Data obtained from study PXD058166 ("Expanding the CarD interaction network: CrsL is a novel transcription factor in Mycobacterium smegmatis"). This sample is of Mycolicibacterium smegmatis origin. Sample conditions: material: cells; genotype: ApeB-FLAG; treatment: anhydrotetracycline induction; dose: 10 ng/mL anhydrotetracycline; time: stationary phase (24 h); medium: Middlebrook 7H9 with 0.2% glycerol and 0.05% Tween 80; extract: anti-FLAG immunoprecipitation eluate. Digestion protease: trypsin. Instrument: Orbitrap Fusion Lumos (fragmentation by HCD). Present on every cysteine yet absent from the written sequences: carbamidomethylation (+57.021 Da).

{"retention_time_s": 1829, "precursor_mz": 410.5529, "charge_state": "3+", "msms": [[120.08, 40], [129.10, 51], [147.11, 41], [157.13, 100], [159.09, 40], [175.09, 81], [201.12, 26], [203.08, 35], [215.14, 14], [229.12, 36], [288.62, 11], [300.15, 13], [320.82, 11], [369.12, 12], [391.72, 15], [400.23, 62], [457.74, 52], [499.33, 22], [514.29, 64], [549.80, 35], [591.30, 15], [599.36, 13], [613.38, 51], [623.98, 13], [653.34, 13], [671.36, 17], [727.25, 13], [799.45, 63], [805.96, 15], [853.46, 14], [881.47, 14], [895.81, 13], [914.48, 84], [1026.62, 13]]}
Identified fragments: 129.10 [y1-H2O] | 147.11 [y1] | 159.09 [imm. W] | 175.09 [a2] | 201.12 [LD-CO internal] | 203.08 [b2] | 229.12 [LD internal] | 300.15 [ALD internal] | 391.72 [y6-NH3²⁺] | 400.23 [y6²⁺] | 457.74 [y7²⁺] | 499.33 [y4] | 514.29 [y8²⁺] | 549.80 [y9²⁺] | 613.38 [y5] | 799.45 [y6] | 914.48 [y7]
Assignment: MALDWNRPVK (confident, 99%)
Mods: none | Chemical formula: C55H88N16O14S | Calculated mass: 1228.6387 Da | Error: -1.5 ppm | Share of listed intensity explained: 69% | Cleavages seen: 7 of 9 | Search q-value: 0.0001 | From protein: Glycerophosphoryl diester phosphodiesterase (glpQ1, I7GFR9) | Protein's organism: Mycolicibacterium smegmatis | Precursor neutral mass: 1228.637 Da | Order not fixed by the main ion series: R7-V9